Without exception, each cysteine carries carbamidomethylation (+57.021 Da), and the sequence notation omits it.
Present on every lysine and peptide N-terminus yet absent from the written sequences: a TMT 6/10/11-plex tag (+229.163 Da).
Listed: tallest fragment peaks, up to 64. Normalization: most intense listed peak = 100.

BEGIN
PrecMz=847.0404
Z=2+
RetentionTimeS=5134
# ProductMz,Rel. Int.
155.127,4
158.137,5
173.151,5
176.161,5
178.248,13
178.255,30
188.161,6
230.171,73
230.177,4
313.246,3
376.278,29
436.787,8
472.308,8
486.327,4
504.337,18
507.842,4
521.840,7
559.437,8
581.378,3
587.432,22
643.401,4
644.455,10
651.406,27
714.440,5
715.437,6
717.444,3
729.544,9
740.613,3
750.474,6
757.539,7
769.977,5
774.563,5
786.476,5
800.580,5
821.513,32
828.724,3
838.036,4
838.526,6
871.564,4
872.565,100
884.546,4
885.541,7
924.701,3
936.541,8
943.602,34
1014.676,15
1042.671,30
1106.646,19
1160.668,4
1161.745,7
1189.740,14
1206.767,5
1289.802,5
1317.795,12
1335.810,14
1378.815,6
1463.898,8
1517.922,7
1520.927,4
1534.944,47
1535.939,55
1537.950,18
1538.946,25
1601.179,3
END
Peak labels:
376.278  y1
504.337  y2
651.406  y3
750.474  y4
821.513  y5
936.541  y6
1106.646  y8
587.432  b1
644.455  b2
757.539  b3
872.565  b4
436.787  b4^2
943.602  b5
472.308  b5^2
1042.671  b6
521.840  b6^2
1189.740  b7
1317.795  b8
486.327  y2-H2O
559.437  a1
729.544  a3
1014.676  a6
1161.745  a7
1289.802  a8
838.036  parent-H2O^2
838.526  parent-NH3^2
230.171  cleaved tag
Match: KGLDAVFQK [99%]
Modifications: only the fixed ones | Molecular formula: C70[13C]12H136N15[15N]3O19 | Calculated monoisotopic mass: 1692.0543 Da | Precursor error: +7.1 ppm | Matched intensity: 61% | Protein match: Protein-export membrane protein SecG (Dhaf_4714, B8FXV8) | Position in protein: 45-53 | Measured neutral mass: 1692.066 Da | Residues the ladder does not order: none

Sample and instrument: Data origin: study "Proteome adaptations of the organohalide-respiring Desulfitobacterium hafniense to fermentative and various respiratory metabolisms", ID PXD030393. The biological source of the sample is Desulfitobacterium hafniense DCB-2. Experimental condition: strain: DCB-2; material: cells; extract: OFF-Gel peptide fraction; fraction: 11. Proteolysis was carried out with trypsin. Setup: Orbitrap Fusion Lumos, HCD.